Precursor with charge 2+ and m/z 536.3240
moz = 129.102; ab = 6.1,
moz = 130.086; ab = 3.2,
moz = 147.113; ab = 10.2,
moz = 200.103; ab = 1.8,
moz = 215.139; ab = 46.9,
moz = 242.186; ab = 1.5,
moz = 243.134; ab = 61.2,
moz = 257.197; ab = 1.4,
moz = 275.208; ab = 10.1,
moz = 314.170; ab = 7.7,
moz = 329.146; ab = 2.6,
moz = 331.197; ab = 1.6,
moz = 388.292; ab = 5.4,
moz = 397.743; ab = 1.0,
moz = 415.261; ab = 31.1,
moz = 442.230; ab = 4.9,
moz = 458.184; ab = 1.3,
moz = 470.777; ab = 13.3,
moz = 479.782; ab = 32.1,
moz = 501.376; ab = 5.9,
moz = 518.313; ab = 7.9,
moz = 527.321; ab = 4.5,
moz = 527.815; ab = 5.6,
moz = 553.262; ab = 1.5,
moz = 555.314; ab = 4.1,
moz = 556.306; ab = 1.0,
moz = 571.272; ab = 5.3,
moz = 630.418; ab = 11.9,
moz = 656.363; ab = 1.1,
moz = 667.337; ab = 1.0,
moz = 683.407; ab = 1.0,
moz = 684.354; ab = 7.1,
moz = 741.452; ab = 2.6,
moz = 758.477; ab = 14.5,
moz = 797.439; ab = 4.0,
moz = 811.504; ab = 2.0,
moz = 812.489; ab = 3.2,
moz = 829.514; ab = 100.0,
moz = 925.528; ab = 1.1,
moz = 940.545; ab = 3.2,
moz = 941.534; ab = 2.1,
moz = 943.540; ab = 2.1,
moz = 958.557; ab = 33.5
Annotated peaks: y1 +K (147.113), y2 +K (275.208), y3 +L (388.292), y4 +L (501.376), y5 +E (630.418), y6 +Q (758.477), y7 +A (829.514), y7^2+ (415.261), y8 +E (958.557), y8^2+ (479.782), b2 +IE (243.134), b3 +A (314.170), b4 +Q (442.230), b5 +E (571.272), b6 +L (684.354), b7 +L (797.439), b8 +K (925.528), y1-H2O (129.102), y1-NH3 (130.086), y2-H2O (257.197), y6-NH3 (741.452), y7-H2O (811.504), y7-NH3 (812.489), y8-H2O (940.545), y8-NH3 (941.534), y8-H2O^2+ (470.777), b5-H2O (553.262), a2 (215.139), a6 (656.363), p-H2O^2+ (527.321), p-NH3^2+ (527.815), int. AQ (200.103), int. LK (242.186), int. EAQ (329.146)
Candidate: IEAQELLKK
Conf.: 0.99
PTMs: none | Elemental formula: C48H86N12O15 | Calculated mass: 1070.6336 Da | Backbone bonds with an ion: 8 of 8 | Precursor neutral mass: 1070.633 Da | Residues the ladder does not order: none

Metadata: Recorded for this sample: run type: standard. Fragmentation by HCD. These are synthetic peptides, not a digest.